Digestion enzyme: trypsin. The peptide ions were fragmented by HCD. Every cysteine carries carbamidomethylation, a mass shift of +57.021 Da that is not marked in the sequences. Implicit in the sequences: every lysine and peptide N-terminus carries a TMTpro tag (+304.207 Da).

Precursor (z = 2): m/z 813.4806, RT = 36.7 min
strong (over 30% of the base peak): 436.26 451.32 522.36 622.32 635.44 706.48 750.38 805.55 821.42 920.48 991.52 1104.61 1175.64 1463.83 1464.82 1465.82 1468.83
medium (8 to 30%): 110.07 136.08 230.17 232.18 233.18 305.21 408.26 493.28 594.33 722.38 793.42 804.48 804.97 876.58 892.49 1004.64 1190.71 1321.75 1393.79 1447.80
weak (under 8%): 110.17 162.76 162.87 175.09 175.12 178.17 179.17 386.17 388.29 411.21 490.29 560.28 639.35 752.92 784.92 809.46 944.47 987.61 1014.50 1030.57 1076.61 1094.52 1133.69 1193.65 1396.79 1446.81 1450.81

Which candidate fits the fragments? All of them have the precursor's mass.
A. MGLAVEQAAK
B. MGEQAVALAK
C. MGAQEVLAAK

Best fit: B
Matched b and y ions: 8 for A, 18 for B and 12 for C.

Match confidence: high, 99%
Fragment annotation: tag ion (305.21), internal GEQA (386.17), a1 (408.26), b1 (436.26), y1 (451.32), b2 (493.28), y2 (522.36), a3 (594.33), b3 (622.32), y3 (635.44), y4 (706.48), a4 (722.38), b4 (750.38), a5 (793.42), prec-H2O++ (804.48), prec-NH3++ (804.97), y5 (805.55), b5 (821.42), y6 (876.58), a6 (892.49), b6 (920.48), y7-NH3 (987.61), b7 (991.52), y7 (1004.64), a8 (1076.61), b8 (1104.61), y8 (1133.69), b9 (1175.64), y9 (1190.71)